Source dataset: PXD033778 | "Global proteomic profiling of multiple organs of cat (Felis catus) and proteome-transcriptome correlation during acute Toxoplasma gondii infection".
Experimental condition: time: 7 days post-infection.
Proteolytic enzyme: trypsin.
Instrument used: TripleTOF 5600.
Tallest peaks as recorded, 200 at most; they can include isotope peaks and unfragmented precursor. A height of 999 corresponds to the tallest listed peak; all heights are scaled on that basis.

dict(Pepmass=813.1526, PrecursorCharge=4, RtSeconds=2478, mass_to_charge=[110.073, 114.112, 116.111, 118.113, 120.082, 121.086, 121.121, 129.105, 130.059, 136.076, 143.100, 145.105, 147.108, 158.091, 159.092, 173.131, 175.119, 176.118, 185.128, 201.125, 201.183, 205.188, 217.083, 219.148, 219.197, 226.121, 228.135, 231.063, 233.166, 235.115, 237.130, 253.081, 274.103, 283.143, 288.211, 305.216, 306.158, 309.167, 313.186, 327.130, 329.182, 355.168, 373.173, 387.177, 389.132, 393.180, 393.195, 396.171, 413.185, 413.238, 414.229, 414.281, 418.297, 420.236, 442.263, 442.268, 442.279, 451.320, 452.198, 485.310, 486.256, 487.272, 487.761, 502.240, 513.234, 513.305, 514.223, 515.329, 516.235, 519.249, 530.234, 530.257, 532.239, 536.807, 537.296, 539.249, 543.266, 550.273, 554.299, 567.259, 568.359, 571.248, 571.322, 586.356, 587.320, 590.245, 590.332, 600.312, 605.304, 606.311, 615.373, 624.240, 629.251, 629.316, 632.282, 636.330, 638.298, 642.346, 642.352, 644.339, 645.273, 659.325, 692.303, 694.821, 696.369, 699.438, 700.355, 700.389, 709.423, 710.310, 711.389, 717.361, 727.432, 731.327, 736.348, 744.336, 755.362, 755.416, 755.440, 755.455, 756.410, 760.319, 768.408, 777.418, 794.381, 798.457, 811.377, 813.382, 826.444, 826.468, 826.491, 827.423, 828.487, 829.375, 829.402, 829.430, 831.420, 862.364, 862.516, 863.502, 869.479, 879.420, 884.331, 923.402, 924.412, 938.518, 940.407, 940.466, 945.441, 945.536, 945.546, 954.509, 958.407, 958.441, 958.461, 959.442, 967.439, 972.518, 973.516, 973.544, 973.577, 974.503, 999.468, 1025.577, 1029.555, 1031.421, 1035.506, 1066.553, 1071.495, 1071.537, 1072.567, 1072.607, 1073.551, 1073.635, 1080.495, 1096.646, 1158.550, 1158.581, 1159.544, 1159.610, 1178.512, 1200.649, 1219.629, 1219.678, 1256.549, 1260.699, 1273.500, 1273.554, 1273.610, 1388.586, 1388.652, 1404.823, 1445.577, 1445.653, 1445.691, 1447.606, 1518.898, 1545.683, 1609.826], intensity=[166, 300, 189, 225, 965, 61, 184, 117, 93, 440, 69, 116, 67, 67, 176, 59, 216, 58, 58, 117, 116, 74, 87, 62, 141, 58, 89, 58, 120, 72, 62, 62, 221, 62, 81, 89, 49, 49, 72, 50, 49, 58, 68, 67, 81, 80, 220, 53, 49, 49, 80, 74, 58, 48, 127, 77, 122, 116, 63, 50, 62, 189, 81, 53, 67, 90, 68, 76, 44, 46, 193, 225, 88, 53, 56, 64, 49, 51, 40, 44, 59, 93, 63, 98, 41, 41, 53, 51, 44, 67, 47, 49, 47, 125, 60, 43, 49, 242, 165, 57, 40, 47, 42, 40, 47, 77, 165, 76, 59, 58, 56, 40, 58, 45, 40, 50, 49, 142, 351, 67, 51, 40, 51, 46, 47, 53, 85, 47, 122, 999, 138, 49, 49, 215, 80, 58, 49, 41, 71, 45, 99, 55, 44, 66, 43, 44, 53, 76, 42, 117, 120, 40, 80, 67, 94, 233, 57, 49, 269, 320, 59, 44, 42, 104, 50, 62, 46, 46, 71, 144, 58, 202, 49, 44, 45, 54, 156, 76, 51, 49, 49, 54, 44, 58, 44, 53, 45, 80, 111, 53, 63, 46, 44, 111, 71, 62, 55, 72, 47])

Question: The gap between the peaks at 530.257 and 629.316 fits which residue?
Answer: The gap equals 99.059 and corresponds to valine (V), which has a residue mass of 99.068.

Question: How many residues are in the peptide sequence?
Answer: The peptide is 27 residues long.

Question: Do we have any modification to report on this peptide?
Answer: Yes (an iTRAQ 8-plex tag on the N-terminus).

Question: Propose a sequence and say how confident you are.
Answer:
1. (itraq8)-HAELAFVFLTDGVTGNDSLEEAVHSMR | confident

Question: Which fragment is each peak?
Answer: 110.073 = imm H | 114.112 = tag reporter | 116.111 = tag reporter | 118.113 = tag reporter | 121.121 = tag reporter | 158.091 = y_1-NH3 | 175.119 = y_1 | 274.103 = TDG internal | 306.158 = y_2 | 373.173 = TDGV internal | 393.195 = y_3 | 414.281 = a_1 | 442.268 = b_1 | 485.310 = a_2 | 487.272 = b_6++ | 513.305 = b_2 | 530.257 = y_4 | 536.807 = b_7++ | 629.316 = y_5 | 642.352 = b_3 | 700.355 = y_6 | 755.440 = b_4 | 811.377 = y_7-H2O | 826.468 = b_5 | 829.402 = y_7 | 945.546 = a_6 | 958.441 = y_8 | 959.442 = y_18++ | 973.544 = b_6 | 1071.537 = y_9 | 1072.607 = b_7 | 1080.495 = y_20-H2O++ | 1158.550 = y_10 | 1159.544 = y_10 13C | 1219.678 = b_8 | 1256.549 = y_11-NH3 | 1545.683 = y_14

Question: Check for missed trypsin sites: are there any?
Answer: It has none.

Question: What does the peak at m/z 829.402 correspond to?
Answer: The peak at m/z 829.402 is the ion y_7, which here means the last 7 residues (EAVHSMR), charge 1+.

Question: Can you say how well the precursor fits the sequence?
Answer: Compared with the calculated m/z (813.1592), the error amounts to -8.2 ppm.